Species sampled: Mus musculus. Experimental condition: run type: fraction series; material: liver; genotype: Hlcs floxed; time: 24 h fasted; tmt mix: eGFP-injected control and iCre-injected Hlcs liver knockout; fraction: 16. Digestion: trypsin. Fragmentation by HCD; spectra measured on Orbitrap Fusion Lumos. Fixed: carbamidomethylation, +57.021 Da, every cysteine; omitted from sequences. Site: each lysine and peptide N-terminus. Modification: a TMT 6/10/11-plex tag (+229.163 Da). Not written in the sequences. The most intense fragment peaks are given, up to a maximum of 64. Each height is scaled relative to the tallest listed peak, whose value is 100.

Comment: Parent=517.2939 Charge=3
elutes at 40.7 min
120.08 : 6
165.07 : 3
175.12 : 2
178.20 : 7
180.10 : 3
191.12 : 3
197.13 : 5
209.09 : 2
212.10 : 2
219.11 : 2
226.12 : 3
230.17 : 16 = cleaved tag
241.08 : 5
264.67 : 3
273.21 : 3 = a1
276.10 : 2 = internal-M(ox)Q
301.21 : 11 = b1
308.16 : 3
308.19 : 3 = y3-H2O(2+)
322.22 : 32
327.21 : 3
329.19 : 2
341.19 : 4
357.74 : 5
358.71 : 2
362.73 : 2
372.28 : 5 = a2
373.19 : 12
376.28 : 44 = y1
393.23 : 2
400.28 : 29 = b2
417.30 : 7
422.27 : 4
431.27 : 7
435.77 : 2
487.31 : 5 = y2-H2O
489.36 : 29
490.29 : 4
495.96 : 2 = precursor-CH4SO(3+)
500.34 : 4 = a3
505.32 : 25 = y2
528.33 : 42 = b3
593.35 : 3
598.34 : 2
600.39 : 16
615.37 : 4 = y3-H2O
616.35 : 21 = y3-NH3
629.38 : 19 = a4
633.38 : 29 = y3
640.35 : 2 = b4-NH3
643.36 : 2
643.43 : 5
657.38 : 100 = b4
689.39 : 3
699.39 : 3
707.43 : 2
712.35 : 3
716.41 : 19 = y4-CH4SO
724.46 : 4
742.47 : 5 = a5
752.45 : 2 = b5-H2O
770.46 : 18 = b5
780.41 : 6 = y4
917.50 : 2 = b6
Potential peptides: {"AVQEIM(ox)QEK": "confident, 99%"}
PTMs: oxidation on M6 | Elemental formula: C61[13C]8H118N14[15N]2O21S | Calculated mass: 1548.8587 Da | Precursor error: +0.7 ppm | Backbone bonds with an ion: 8 of 8 | Protein: Trifunctional purine biosynthetic protein adenosine-3 (Gart, Q64737) | Organism: Mus musculus